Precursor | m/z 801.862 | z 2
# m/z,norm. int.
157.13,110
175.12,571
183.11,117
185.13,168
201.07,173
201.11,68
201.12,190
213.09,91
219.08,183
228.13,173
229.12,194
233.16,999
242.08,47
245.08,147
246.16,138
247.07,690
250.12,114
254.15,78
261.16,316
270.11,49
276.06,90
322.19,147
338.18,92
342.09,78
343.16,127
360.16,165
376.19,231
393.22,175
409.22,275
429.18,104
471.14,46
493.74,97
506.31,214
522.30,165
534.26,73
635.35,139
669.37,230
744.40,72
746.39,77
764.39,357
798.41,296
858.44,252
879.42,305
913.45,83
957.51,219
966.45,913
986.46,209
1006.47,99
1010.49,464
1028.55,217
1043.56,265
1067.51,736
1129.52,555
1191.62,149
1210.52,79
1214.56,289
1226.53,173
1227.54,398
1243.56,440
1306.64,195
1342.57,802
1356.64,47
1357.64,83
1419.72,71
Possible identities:
  MDLNYSDEELAFR | almost certain, 99%
Modified residues: none; Chemical formula: C69H103N17O25S; Calculated monoisotopic mass: 1601.7032 Da; Share of listed intensity explained: 35%; Bonds covered: 11 of 12; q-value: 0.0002; Protein's organism: Ruegeria pomeroyi; Neutral mass: 1601.709 Da; Order not shown by the fragments: M1-D2
Matched peaks: y1 +R at 175.12; y2 +F at 322.19; y3 +A at 393.22; y4 +L at 506.31; y5 +E at 635.35; y6 +E at 764.39; y7 +D at 879.42; y8 +S at 966.45; y9 +Y at 1129.52; y10 +N at 1243.56; y11 +L at 1356.64; b2 +MD at 247.07; b3 +L at 360.16; y6-H2O at 746.39; y10-NH3 at 1226.53; a2 at 219.08; int. DLN at 343.16
Probably mixed in: FIDC[Carbamidomethyl]GPDEFIYAR, 2+, precursor 801.87. Ions: y2 at 246.16; b2 at 261.16; b3 at 376.19; y3 at 409.22; y4 at 522.30; y5 at 669.37; y6 at 798.41; y8 at 1010.49; y9 at 1067.51; y10 at 1227.54; y11 at 1342.57

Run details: Species listed for the study: Alteromonas macleodii and Ruegeria pomeroyi DSS-3. Sample details: strain: DSS-3; material: cells; medium: acetate. Enzyme: trypsin. The mass spectrometer was Orbitrap Fusion.